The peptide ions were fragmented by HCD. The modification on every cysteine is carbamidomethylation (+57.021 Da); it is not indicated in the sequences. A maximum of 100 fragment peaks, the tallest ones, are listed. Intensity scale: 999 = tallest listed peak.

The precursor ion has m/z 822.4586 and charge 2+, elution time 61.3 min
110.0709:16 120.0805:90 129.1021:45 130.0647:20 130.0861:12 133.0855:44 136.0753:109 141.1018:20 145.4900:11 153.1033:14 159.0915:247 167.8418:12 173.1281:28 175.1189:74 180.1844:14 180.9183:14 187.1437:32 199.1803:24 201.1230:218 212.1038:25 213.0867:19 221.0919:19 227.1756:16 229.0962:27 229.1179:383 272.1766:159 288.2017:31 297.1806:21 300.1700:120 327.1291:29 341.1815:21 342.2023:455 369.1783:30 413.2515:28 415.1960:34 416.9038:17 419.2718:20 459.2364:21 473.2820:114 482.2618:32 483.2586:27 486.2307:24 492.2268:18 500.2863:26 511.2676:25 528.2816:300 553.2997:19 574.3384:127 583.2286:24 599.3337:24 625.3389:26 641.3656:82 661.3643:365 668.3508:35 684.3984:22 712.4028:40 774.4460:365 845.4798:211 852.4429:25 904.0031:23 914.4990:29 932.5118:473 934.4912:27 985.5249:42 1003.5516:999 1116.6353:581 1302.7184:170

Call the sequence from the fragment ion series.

With m/z 822.4586 and charge 2+, the precursor has a neutral mass of 1642.903 Da.

y-ion series, C-terminus onward, starting at 19.018 (water plus a proton):
y1 175.1189: +156.1011 = R
y2 288.2017: +113.0828 = L/I
y4 473.2820: +185.0803 = a gap that may be A + N, or G + Q (this step gives no order)
y6 661.3643: +188.0823 = a gap that may be S + T (this step gives no order)
y7 774.4460: +113.0817 = L/I
y8 845.4798: +71.0338 = A
y9 932.5118: +87.0320 = S
y10 1003.5516: +71.0398 = A
y11 1116.6353: +113.0837 = L/I
y12 1302.7184: +186.0831 = W
How far from the last y ion to MH+? 341.19 = an unassigned stretch

Stepping through the b ions from the N-terminus, beginning from a proton (1.007):
b2 229.1179: +228.1106 = a gap that may be D + L/I, or E + V, or M + P (this step gives no order)
b3 342.2023: +113.0844 = L/I
b4 528.2816: +186.0793 = W
b5 641.3656: +113.0840 = L/I
b6 712.4028: +71.0372 = A

Reading, N- to C-terminus: (228.1106 Da)LWLASAL(188.0823 Da)(185.0803 Da)LR (unresolved stretches are given as masses). Mass does not tell L from I, so L stands for either.

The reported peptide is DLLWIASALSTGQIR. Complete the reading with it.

228.1106 Da is DL, whose residues add up to 228.111.
188.0823 Da is ST, whose residues add up to 188.080.
185.0803 Da is GQ, whose residues add up to 185.080.
The peptide's calculated mass is 1642.904 Da.

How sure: 99%
Assigned peaks: y1 at 175.1189; y2 at 288.2017; y4 at 473.2820; y6 at 661.3643; y7 at 774.4460; y8 at 845.4798; y9 at 932.5118; y10 at 1003.5516; y11 at 1116.6353; y12 at 1302.7184; b2 at 229.1179; b3 at 342.2023; b4 at 528.2816; b5 at 641.3656; b6 at 712.4028; y9-H2O at 914.4990; a2 at 201.1230; a4 at 500.2863; int. LL-CO at 199.1803; int. LL at 227.1756; int. LW-CO at 272.1766; int. LW at 300.1700; int. LLW at 413.2515; imm W at 159.0915